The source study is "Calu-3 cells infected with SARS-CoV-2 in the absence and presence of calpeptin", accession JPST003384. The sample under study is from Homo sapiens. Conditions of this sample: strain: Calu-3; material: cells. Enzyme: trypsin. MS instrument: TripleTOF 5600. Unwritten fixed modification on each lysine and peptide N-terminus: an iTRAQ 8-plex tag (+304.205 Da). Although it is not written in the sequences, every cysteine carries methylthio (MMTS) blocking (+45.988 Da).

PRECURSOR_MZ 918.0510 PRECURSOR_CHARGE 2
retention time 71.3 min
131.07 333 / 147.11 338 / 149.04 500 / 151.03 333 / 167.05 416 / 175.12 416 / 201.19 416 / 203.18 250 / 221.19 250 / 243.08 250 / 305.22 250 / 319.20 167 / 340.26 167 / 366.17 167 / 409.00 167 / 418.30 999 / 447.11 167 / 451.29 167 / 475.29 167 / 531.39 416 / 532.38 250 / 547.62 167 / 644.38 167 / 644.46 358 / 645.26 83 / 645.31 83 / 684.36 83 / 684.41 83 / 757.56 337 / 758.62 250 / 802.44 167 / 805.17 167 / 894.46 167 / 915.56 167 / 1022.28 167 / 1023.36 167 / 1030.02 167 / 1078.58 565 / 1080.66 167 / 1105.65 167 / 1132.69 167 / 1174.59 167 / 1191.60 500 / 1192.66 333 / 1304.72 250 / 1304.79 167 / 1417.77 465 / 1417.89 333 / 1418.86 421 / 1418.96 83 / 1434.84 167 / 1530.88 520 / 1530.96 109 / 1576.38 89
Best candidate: ILLIFEGTNEILR 99%
Formula: C78[13C]7H143N20[15N]O23; Cleavages seen: 7 of 12; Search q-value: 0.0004; From protein: Complex I assembly factor ACAD9, mitochondrial (ACAD9, Q9H845); Position in protein: 421-433; Taxon: Homo sapiens; Residues the ladder does not order: F5-E6, G7-T8, N9-L12
Matched peaks: y1 = 175.12, internal LLI = 340.26, b1 = 418.30, b2 = 531.39, y5 = 644.38, b3 = 644.46, b4 = 757.56, y7 = 802.44, y10-NH3 = 1174.59, y11 = 1304.72, b10-NH3 = 1417.77, b11-NH3 = 1530.88